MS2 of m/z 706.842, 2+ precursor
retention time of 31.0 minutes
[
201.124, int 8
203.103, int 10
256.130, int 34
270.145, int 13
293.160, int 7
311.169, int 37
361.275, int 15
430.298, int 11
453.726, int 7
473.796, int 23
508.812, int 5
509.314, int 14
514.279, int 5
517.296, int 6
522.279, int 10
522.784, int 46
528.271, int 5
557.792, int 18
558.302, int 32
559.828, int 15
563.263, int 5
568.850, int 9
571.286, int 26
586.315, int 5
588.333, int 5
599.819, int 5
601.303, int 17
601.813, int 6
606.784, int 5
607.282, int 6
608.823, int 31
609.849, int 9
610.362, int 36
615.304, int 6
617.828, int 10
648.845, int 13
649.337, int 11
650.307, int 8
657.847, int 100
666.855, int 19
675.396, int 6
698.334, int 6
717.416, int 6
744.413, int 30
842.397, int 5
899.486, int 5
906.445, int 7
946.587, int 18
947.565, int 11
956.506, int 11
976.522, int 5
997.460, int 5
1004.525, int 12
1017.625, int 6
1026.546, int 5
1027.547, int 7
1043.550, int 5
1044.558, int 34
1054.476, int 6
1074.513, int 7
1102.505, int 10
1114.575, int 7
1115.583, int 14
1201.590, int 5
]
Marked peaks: 657.847 precursor-H3PO4^2 | 311.169 y2 | 744.413 b8-H3PO4 | 571.286 y4 | 557.792 y10-H3PO4^2 | 601.303 y11-H3PO4^2 | 270.145 b3-H2O | 1004.525 b10-H3PO4 | 956.506 y8-H3PO4 | 1102.505 b10 | 201.124 b2 | 1074.513 a10 | 293.160 y2-H2O | 1114.575 y10-H3PO4 | 1027.547 y9-H3PO4 | 675.396 b7 | 607.282 y10^2+i | 1054.476 y8 | 514.279 y9-H3PO4^2 | 563.263 y9^2 | 606.784 y10^2 | 997.460 y7 | 899.486 y7-H3PO4 | 842.397 b8
Possible peptides:
#1 LSSAGPR[Label:13C(6)]S[Phospho]PYC[Carbamidomethyl]K[Label:2H(4)] (highly likely)
PTMs: a heavy SILAC label on R7, phosphorylation on S8, carbamidomethylation on C11 and a SILAC label on K12 | Molecular formula: C50[13C]6H88[2H]4N17O21PS | Backbone bonds with an ion: 7 of 11 | Protein: ATPase family AAA domain-containing protein 2 (ATAD2, Q6PL18) | Taxon: Homo sapiens

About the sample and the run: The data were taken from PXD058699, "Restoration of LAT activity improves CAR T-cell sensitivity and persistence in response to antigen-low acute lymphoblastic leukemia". The sample derives from Homo sapiens. Recorded for this sample: strain: Jurkat (CD22BBz CAR clone) co-incubated with NALM6; material: cells; time: 15 min co-incubation; extract: phosphopeptides (TiO2 and Fe-NTA enrichment); fraction: high pH fraction 11. Cleaved with trypsin. Acquisition: HCD on Q Exactive HF-X.